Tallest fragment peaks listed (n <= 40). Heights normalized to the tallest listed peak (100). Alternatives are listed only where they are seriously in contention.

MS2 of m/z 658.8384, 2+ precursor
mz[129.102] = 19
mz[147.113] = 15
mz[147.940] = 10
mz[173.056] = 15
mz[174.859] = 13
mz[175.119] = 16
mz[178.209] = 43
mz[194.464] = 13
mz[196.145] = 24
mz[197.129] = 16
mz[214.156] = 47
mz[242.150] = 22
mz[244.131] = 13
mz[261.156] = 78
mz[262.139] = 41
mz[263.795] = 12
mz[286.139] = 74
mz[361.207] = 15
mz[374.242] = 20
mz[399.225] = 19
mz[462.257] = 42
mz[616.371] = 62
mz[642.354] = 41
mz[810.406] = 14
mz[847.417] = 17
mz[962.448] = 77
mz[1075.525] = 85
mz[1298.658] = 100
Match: QLLDQQETVDK
Match probability: 0.99
Not ruled out: nothing close
Calculated monoisotopic mass: 1315.6620 Da
Error: +0.2 ppm
Cleavages seen: 7 of 10
Stretches of unproven order: Q1-L2, Q5-E7
Peak assignments: y1-H2O at 129.102; y1 at 147.113; a2 at 214.156; b2 at 242.150; y2-H2O at 244.131; y2 at 262.139; y3 at 361.207; y4 at 462.257; y7 at 847.417; y8 at 962.448; y9 at 1075.525

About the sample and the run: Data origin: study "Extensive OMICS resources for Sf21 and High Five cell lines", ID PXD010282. Species listed for the study: Spodoptera frugiperda and Trichoplusia ni. Recorded for this sample: strain: High Five; material: cells; extract: tryptic peptides, high pH reversed-phase prefractionated; method: MaxQuant Andromeda peak list, HCD FTMS. The digestion used trypsin. Fragments with a clear isotope pattern were recalculated as singly charged ions.